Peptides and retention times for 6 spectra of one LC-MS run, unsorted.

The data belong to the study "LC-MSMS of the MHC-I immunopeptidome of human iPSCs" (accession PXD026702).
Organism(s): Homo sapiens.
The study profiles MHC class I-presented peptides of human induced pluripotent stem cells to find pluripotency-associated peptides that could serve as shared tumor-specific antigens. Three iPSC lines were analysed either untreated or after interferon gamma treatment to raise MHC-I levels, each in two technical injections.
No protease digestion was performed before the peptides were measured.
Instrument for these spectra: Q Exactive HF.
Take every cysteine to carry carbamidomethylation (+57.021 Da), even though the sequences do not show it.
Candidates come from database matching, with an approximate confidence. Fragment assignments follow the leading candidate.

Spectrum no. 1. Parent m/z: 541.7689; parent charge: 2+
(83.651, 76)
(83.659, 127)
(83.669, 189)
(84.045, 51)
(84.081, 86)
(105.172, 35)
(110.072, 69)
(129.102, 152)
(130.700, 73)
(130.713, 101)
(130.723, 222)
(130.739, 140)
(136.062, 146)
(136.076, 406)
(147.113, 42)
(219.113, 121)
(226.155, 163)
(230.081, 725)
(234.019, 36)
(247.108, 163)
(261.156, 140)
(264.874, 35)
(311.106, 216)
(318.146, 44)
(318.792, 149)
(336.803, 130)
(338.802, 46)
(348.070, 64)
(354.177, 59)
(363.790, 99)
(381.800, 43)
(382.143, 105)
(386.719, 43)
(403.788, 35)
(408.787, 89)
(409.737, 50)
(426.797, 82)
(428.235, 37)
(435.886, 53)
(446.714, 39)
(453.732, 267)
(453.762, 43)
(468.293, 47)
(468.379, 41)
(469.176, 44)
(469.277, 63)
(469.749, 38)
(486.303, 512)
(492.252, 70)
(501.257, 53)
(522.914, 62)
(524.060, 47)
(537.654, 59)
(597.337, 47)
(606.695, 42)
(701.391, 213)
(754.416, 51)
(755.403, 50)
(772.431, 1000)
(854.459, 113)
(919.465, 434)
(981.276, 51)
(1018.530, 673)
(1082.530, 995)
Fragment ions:
147.113  y1
261.156  y2
486.303  y4
701.391  y6
772.431  y7
386.719  y7++
919.465  y8
311.106  b2
382.143  b3
469.176  b4
129.102  y1-H2O
468.293  y4-H2O
469.277  y4-NH3
597.337  y5-NH3
754.416  y7-H2O
755.403  y7-NH3
247.108  b2-CH4SO
318.146  b3-CH4SO
1082.530  precursor
84.045  Q-NH3 immonium
84.081  K-NH3 immonium
136.076  Y immonium
Candidates, best first:
* YM[Oxidation]ASQPKNK [very strong]
Recorded at 13.7 min

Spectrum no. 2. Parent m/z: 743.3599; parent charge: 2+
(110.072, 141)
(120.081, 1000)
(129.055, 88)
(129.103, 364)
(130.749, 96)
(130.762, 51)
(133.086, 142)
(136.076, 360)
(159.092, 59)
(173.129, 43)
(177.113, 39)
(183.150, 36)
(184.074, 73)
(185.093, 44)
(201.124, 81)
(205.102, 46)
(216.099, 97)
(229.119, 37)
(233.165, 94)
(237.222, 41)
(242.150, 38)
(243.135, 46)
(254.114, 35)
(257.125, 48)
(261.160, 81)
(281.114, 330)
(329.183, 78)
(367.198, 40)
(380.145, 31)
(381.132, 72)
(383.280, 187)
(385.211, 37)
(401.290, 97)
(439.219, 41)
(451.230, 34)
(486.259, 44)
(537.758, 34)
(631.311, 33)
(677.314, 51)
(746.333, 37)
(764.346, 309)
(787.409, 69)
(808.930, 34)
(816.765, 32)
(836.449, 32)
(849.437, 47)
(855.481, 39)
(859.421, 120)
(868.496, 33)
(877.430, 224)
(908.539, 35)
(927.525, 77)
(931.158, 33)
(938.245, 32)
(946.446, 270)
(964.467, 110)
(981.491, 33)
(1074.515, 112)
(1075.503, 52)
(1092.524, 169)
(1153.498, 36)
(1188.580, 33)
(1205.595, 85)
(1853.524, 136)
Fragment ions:
281.114  y2
185.093  b2
385.211  b4
486.259  b5
764.346  b7
877.430  b8
964.467  b9
1092.524  b10
1205.595  b11
254.114  b3-H2O
367.198  b4-H2O
631.311  b6-H2O
746.333  b7-H2O
859.421  b8-H2O
946.446  b9-H2O
1074.515  b10-H2O
1075.503  b10-NH3
1188.580  b11-NH3
849.437  a8
173.129  int SI-CO
201.124  int SI
216.099  int SQ
229.119  int DI
233.165  int LF-CO
242.150  int QL
261.160  int LF
329.183  int ISQ
380.145  int TYD
677.314  int PSITYD
120.081  F immonium
136.076  Y immonium
Candidates, best first:
* SPSITYDISQLFD [very strong]
Recorded at 97.4 min

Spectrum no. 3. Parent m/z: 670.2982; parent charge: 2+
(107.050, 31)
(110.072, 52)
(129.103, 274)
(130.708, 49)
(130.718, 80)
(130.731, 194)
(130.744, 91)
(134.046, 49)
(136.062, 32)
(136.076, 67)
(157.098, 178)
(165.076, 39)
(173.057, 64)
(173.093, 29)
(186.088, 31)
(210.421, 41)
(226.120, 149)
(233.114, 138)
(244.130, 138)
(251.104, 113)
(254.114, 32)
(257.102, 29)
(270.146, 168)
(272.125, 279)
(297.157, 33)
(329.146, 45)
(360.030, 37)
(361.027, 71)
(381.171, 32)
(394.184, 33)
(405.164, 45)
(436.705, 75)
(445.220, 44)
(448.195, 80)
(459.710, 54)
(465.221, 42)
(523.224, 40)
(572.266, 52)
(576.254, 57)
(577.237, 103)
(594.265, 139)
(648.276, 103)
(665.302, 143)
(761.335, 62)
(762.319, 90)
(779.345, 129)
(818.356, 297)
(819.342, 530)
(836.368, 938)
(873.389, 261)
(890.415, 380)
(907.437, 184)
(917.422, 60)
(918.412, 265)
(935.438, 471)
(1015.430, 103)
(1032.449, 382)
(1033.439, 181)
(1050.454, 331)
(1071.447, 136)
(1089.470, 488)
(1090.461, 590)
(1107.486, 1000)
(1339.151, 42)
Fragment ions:
134.046  y1
233.114  y2
405.164  y4
394.184  b3
465.221  b4
594.265  b5
665.302  b6
779.345  b7
836.368  b8
935.438  b9
1050.454  b10
1107.486  b11
272.125  y3-H2O
448.195  b4-NH3
576.254  b5-H2O
577.237  b5-NH3
648.276  b6-NH3
761.335  b7-H2O
762.319  b7-NH3
381.171  b7-H2O++
818.356  b8-H2O
819.342  b8-NH3
917.422  b9-H2O
918.412  b9-NH3
459.710  b9-NH3++
1032.449  b10-H2O
1033.439  b10-NH3
1089.470  b11-H2O
1090.461  b11-NH3
907.437  a9
129.103  int GV-CO
157.098  int GV
173.057  int DG
186.088  int AN
329.146  int GVDG
110.072  H immonium
Candidates, best first:
* QQHAEANGVDGVD [very strong]
Recorded at 27.9 min

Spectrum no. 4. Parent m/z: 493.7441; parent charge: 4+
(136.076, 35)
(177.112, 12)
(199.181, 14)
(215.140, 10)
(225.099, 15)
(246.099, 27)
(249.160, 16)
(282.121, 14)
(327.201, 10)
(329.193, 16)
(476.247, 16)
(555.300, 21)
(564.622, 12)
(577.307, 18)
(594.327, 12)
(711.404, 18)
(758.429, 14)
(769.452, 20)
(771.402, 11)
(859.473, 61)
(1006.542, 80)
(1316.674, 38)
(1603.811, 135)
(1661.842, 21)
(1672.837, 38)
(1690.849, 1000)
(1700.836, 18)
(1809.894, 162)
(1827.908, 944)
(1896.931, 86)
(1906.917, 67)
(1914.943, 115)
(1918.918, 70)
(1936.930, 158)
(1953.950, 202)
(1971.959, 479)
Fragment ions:
329.193  y3
758.429  y7
859.473  y8
1006.542  y9
577.307  y10++
1316.674  y11
1603.811  y13
1690.849  y14
1827.908  y15
1914.943  y16
282.121  b3
555.300  y5-NH3
1672.837  y14-H2O
1809.894  y15-H2O
1896.931  y16-H2O
1971.959  precursor
225.099  int SH
136.076  Y immonium
Candidates, best first:
* GSHSMRYFFTSVSRPGR [very strong]
Recorded at 55.8 min

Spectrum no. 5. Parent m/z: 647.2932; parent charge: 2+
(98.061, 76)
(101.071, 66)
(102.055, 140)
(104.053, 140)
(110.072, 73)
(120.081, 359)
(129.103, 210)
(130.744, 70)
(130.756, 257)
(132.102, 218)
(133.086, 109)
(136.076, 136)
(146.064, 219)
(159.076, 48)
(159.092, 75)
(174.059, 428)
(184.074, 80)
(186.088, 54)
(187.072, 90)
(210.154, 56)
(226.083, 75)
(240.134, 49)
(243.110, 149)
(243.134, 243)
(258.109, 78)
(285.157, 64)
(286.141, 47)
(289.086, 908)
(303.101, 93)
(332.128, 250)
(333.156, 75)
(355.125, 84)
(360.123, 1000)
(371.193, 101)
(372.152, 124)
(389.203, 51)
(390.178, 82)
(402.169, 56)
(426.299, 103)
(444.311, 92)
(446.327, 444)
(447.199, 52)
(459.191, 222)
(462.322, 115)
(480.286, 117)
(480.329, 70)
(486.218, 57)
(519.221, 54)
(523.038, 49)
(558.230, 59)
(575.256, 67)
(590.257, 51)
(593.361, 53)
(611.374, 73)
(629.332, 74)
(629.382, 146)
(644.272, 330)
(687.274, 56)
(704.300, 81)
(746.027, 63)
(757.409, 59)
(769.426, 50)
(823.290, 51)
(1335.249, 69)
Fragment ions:
132.102  y1
389.203  y3
174.059  b1
289.086  b2
360.123  b3
459.191  b4
644.272  b6
243.134  y2-H2O
371.193  y3-H2O
486.218  y4-NH3
146.064  a1
332.128  a3
159.076  int DA-CO
186.088  int NA
187.072  int DA
243.110  int NQ
258.109  int QE
285.157  int AVN
286.141  int DAV
333.156  int NAF
372.152  int NQE
390.178  int FNQ
447.199  int NAFN
519.221  int FNQE
101.071  Q immonium
102.055  E immonium
104.053  M immonium
120.081  F immonium
Candidates, best first:
* [Acetyl]-MDAVNAFNQEL [very strong]
Recorded at 84.4 min

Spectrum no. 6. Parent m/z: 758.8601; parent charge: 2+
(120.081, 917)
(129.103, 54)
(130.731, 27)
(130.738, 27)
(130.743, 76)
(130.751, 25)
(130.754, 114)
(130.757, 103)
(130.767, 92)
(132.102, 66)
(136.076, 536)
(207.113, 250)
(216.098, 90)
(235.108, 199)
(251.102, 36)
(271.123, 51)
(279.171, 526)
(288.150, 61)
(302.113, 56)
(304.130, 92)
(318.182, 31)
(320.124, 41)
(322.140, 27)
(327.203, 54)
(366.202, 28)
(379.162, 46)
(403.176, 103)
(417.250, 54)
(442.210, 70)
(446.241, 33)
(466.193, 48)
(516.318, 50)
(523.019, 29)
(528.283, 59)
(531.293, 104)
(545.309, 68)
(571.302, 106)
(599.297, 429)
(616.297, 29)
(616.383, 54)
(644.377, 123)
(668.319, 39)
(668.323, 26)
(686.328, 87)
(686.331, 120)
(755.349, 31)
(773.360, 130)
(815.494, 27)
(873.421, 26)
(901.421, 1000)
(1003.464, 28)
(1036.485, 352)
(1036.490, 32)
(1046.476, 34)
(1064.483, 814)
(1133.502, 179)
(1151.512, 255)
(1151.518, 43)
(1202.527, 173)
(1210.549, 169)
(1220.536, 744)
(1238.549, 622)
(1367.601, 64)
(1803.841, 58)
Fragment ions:
132.102  y1
279.171  y2
366.202  y3
616.297  y5
288.150  b2
403.176  b3
599.297  b5
686.328  b6
773.360  b7
901.421  b8
1064.483  b9
1151.512  b10
1238.549  b11
271.123  b2-NH3
668.319  b6-H2O
755.349  b7-H2O
442.210  b8-H2O++
1046.476  b9-H2O
1133.502  b10-H2O
1220.536  b11-H2O
1367.601  b12-H2O
571.302  a5
873.421  a8
1036.490  a9
1210.549  a11
207.113  int SF-CO
216.098  int SQ
235.108  int SF
251.102  int YS
304.130  int SSF-H2O
322.140  int SSF
379.162  int SQY
466.193  int SSQY
120.081  F immonium
136.076  Y immonium
Candidates, best first:
* MRDPVSSQYSSFL [very strong]
Recorded at 71.0 min